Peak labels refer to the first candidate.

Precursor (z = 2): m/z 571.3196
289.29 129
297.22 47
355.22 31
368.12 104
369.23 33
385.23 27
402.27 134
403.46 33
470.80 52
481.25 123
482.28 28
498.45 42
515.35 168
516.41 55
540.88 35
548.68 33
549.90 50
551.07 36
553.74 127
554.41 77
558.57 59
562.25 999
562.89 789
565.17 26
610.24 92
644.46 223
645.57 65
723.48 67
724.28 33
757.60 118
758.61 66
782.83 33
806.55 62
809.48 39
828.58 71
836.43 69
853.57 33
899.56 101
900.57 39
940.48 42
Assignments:
289.29  y2
402.27  y3
515.35  y4
644.46  y5
757.60  y6
828.58  y7
899.56  y8
853.57  b8
297.22  b3-NH3
368.12  b4-NH3
481.25  b5-NH3
610.24  b6-NH3
723.48  b7-NH3
836.43  b8-NH3
562.25  precursor-H2O++
369.23  b4-NH3 isotope
403.46  y3 isotope
482.28  b5-NH3 isotope
516.41  y4 isotope
645.57  y5 isotope
758.61  y6 isotope
900.57  y8 isotope
Peptide matches:
#1 QNAALELLNR	99%
PTMs: none
Monoisotopic mass: 1140.6251 Da
Precursor mass error: -0.4 ppm
Share of listed intensity explained: 64%
Backbone bonds with an ion: 7 of 9
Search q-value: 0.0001
Source protein: Chaperone protein ClpB (clpB, A0ABT5UIP6)
Taxon: Eubacterium limosum
Order not shown by the fragments: Q1-N2, N9-R10

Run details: Organism: Eubacterium limosum. Sample conditions: strain: ATCC 8486; genome: CP019962.1; material: cells; treatment: gamma-butyrobetaine as growth substrate; dose: 50 mM; medium: defined anaerobic low salt medium. Proteolysis: trypsin. Spectra from Orbitrap Fusion. Fragment m/z values are accurate only to about 0.5.